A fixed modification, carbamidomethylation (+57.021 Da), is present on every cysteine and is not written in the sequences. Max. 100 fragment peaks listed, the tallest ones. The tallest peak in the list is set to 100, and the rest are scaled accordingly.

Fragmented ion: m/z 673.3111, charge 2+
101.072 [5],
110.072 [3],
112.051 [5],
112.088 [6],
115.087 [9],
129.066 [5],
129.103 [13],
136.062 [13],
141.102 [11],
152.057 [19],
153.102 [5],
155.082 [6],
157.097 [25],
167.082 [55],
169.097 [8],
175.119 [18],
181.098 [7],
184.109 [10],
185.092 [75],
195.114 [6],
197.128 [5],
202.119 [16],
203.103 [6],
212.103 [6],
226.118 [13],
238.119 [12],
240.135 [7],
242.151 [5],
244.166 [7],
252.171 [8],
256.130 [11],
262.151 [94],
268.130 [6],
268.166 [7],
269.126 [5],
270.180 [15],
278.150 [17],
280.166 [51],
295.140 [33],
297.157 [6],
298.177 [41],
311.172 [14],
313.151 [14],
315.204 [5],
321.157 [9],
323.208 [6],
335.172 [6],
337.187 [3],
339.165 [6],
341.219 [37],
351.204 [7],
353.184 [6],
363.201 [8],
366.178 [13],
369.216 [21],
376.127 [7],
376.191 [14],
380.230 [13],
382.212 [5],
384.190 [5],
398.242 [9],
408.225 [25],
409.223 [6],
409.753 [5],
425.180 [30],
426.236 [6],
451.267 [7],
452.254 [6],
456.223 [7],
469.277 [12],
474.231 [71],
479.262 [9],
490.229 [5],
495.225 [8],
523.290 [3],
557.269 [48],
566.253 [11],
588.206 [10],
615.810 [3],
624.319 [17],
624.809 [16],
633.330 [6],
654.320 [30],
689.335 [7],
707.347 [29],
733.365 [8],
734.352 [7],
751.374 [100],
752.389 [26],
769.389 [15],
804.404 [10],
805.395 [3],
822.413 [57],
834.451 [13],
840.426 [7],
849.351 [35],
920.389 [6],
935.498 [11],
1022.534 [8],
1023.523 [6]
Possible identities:
* GAPSIAPPT[+79.9663]PDSR	0.99
Elemental formula: C54H89N16O22P; Calculated mass: 1344.6075 Da; Matched intensity: 64%; Bonds covered: 8 of 12; Observed mass: 1344.608 Da; Cleavage: one end was not made by the enzyme; Stretches of unproven order: G1-A2, P7-T9, P10-D11
Fragment assignments: 751.374 = y7-98, 262.151 = y2, 185.092 = internal PS, 474.231 = y4, 822.413 = y8-98, 167.082 = internal PS-18, 280.166 = internal PSI-18, 557.269 = y5-98, 298.177 = internal PSI, 849.351 = y7, 295.140 = b4-18, 654.320 = y6-98, 425.180 = y7^2, 408.225 = b5-18, 157.097 = internal PS-28, 369.216 = internal APSI, 175.119 = y1, 624.319 = precursor-98^2, 313.151 = b4, 376.191 = y7-98^2, 226.118 = b3, 238.119 = internal APS-18, 935.498 = y9-98, 256.130 = internal APS, 141.102 = internal AP-28, 588.206 = internal PPT[+79.9663]PD, 398.242 = a5, 479.262 = b6-18, 169.097 = internal AP, 1022.534 = y10-98, 456.223 = y4-18, 376.127 = internal PPT[+79.9663], 112.088 = imm R-17, 920.389 = y8, 195.114 = internal PP, 426.236 = b5, 129.066 = b2, 101.072 = a2

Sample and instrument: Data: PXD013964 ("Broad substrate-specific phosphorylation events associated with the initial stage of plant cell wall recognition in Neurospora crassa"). The sample analysed here came from Neurospora crassa. The digestion used trypsin. The instrument in this experiment was Q Exactive.